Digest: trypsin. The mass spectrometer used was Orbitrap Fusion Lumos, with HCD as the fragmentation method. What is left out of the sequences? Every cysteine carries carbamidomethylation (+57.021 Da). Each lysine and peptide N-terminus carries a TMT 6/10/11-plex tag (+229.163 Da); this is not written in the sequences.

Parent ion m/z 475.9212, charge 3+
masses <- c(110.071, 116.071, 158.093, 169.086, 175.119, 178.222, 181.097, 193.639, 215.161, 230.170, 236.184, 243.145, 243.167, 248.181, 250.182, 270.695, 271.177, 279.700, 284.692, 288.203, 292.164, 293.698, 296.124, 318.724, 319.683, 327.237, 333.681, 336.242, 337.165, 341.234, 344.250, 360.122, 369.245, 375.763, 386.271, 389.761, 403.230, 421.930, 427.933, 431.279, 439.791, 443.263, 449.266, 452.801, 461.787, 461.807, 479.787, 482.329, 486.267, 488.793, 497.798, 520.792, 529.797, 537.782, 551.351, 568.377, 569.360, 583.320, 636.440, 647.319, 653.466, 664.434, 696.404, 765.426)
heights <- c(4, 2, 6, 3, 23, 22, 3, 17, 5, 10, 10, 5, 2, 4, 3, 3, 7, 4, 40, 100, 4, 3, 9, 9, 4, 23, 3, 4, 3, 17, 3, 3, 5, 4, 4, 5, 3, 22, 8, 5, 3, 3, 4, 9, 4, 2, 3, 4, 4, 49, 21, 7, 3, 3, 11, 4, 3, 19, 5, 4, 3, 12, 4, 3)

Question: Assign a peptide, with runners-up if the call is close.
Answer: RLS(+79.97)LPM(+15.99)DIR
ID confidence: almost certain

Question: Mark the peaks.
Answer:
| m/z | ion |
|---|---|
| 158.093 | y1-NH3 |
| 175.119 | y1 |
| 193.639 | b1²⁺ |
| 230.170 | cleaved tag |
| 250.182 | b2²⁺ |
| 271.177 | y2-NH3 |
| 284.692 | b3-H3PO4²⁺ |
| 288.203 | y2 |
| 333.681 | b3²⁺ |
| 341.234 | b4-H3PO4²⁺ |
| 360.122 | internal-PM(+15.99)D |
| 386.271 | b1 |
| 389.761 | b5-H3PO4²⁺ |
| 403.230 | y3 |
| 443.263 | precursor-H3PO4³⁺ |
| 482.329 | b2-NH3 |
| 486.267 | y4-CH4SO |
| 520.792 | b7-H3PO4²⁺ |
| 568.377 | b3-H3PO4 |
| 583.320 | y5-CH4SO |
| 647.319 | y5 |
| 696.404 | y6-CH4SO |

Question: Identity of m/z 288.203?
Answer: The annotation at m/z 288.203 is y2, which stands for the last 2 residues (IR), charge 1+.

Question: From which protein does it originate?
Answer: Cyclin-dependent kinase 18 (Cdk18, Q04899), residues 73 to 81.

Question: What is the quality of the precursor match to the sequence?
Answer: By calculation the m/z is 475.9211, which means an error of +0.3 ppm.

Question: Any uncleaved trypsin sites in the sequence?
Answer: n = 1; after R1.